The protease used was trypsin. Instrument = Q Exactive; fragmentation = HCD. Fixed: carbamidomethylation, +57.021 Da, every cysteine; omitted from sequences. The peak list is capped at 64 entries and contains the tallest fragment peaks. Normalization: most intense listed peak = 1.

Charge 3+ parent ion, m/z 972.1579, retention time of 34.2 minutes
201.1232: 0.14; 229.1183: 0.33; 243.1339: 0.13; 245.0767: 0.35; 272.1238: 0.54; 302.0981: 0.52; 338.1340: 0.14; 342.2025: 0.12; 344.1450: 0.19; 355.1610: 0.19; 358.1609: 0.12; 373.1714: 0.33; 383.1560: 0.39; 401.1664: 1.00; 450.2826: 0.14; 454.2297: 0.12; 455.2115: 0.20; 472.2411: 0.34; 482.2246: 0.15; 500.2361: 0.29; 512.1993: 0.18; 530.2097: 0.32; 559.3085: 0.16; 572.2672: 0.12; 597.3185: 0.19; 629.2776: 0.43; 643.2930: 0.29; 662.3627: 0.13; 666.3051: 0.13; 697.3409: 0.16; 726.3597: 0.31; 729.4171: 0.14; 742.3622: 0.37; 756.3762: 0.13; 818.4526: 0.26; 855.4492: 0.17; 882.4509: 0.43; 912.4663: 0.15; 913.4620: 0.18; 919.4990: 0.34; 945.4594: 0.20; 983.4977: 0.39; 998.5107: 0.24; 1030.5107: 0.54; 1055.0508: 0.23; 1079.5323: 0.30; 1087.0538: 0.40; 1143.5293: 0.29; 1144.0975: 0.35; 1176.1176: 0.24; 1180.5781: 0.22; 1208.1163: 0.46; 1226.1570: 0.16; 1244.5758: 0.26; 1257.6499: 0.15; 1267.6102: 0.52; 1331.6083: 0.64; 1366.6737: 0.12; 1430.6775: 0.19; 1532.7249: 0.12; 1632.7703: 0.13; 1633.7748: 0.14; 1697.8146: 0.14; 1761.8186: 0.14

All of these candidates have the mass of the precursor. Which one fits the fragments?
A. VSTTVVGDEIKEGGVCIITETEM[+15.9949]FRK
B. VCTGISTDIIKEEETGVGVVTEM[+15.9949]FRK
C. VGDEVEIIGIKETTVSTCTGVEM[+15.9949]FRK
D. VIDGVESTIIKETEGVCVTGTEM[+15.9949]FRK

C, peptide VGDEVEIIGIKETTVSTCTGVEM[+15.9949]FRK.

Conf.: 99%
Ion assignments: 450.28 y3 | 597.32 y4 | 726.36 y5 | 882.45 y7 | 983.50 y8 | 1143.53 y9 | 572.27 y9^2 | 1244.58 y10 | 1331.61 y11 | 666.31 y11^2 | 1430.68 y12 | 1632.77 y14 | 1761.82 y15 | 945.46 y16^2 | 1030.51 y18^2 | 1087.05 y19^2 | 1208.12 y21^2 | 1257.65 y22^2 | 272.12 b3 | 401.17 b4 | 500.24 b5 | 629.28 b6 | 742.36 b7 | 855.45 b8 | 912.47 b9 | 662.36 y5-CH4SO | 818.45 y7-CH4SO | 919.50 y8-CH4SO | 1079.53 y9-CH4SO | 1180.58 y10-CH4SO | 1267.61 y11-CH4SO | 1366.67 y12-CH4SO | 1697.81 y15-CH4SO | 913.46 y16-CH4SO^2 | 998.51 y18-CH4SO^2 | 1055.05 y19-CH4SO^2 | 1176.12 y21-CH4SO^2 | 383.16 b4-H2O | 482.22 b5-H2O | 373.17 a4 | 472.24 a5 | 201.12 int. TV | 229.12 int. EV | 243.13 int. EI | 245.08 int. DE | 302.10 int. GDE | 342.20 int. VEI | 344.15 int. DEV | 358.16 int. EVE | 1633.77 y14 13C